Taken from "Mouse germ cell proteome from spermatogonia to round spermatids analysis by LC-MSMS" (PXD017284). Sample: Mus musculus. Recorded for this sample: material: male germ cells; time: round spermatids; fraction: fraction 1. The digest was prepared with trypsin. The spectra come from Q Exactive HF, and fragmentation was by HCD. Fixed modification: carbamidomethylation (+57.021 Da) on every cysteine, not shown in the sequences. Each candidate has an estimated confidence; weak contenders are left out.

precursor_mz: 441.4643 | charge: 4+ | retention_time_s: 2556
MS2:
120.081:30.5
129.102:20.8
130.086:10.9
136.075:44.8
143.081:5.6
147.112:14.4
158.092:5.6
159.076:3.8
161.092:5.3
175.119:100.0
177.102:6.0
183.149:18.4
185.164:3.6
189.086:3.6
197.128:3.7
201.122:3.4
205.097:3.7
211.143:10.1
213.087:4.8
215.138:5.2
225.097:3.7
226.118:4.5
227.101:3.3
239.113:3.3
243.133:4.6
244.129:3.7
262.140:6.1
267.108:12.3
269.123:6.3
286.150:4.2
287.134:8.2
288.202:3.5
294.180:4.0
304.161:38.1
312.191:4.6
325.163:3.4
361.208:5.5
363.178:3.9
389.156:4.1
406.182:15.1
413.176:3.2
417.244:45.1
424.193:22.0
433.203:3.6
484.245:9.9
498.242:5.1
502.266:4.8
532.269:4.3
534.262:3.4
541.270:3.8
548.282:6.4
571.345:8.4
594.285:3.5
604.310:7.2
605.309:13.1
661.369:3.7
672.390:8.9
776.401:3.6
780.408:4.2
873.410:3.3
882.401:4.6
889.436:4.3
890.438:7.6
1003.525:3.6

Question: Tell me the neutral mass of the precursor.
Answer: With 1.00728 as the proton mass, (m/z − 1.00728) × 4 = 1761.828 Da.

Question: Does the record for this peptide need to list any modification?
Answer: Negative.

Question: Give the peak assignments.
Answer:
mz,ion
136.075,imm(Y)
158.092,y1-NH3
161.092,a2
175.119,y1
189.086,b2
213.087,int. PD
215.138,int. EI-CO
225.097,int. SH
243.133,int. EI
286.150,y2-H2O
287.134,y2-NH3
304.161,y2
413.176,b4
417.244,y3
498.242,b9++
541.270,b5
548.282,y4
605.309,y5

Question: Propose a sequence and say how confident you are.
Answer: STSHKPDEIYGMIER, probability 99%